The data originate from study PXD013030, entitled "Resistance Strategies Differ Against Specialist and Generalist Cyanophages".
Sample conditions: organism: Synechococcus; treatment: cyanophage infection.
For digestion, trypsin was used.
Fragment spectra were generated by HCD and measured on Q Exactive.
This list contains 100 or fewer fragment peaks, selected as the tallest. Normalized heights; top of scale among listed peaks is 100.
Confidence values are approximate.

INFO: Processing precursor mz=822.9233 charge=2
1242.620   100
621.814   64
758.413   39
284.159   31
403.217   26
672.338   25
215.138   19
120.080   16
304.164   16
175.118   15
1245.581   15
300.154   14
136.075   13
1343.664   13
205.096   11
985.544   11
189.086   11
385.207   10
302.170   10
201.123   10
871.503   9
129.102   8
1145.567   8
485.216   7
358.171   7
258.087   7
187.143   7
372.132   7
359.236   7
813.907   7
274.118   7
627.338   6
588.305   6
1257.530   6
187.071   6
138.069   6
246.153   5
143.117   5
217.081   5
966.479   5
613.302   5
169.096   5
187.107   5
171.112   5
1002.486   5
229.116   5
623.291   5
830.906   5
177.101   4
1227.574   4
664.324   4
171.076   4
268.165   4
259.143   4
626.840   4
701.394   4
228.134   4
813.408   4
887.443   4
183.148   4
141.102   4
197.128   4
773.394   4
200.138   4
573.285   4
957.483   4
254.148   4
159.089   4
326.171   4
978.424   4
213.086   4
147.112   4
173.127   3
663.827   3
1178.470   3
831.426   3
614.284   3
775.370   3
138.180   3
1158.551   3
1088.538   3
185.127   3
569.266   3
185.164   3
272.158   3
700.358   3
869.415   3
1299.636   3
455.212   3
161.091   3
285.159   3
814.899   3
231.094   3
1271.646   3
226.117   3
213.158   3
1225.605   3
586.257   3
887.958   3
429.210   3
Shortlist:
  STITPC[Carbamidomethyl]NIGLNDLAR [almost certain, 99%]
Formula: C68H117N21O24S
Precursor mass error: +1.2 ppm
Bonds covered: 12 of 14
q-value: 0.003
Neutral mass: 1643.832 Da
Termini: one end was not made by the enzyme
Ion assignments:
175.12: y(1)
246.15: y(2)
359.24: y(3)
588.31: y(5)
701.39: y(6)
758.41: y(7)
871.50: y(8)
985.54: y(9)
1145.57: y(10)
573.29: y(10)^2+
1242.62: y(11)
621.81: y(11)^2+
1343.66: y(12)
672.34: y(12)^2+
189.09: b(2)
302.17: b(3)
403.22: b(4)
1225.61: y(11)-17
613.30: y(11)-17^2+
663.83: y(12)-17^2+
171.08: b(2)-18
284.16: b(3)-18
385.21: b(4)-18
869.42: b(8)-18
161.09: a(2)
813.91: precursor-18^2+
143.12: IG-28 internal
171.11: IG internal
185.13: LA internal
187.14: TI-28 internal
197.13: TI-18 internal
200.14: NI-28 internal
201.12: DL-28 internal
215.14: TI internal
228.13: NI internal
229.12: DL internal
300.15: DLA internal
372.13: PC[Carbamidomethyl]N internal
485.22: PC[Carbamidomethyl]NI internal
664.32: y(12)-17^2+ isotope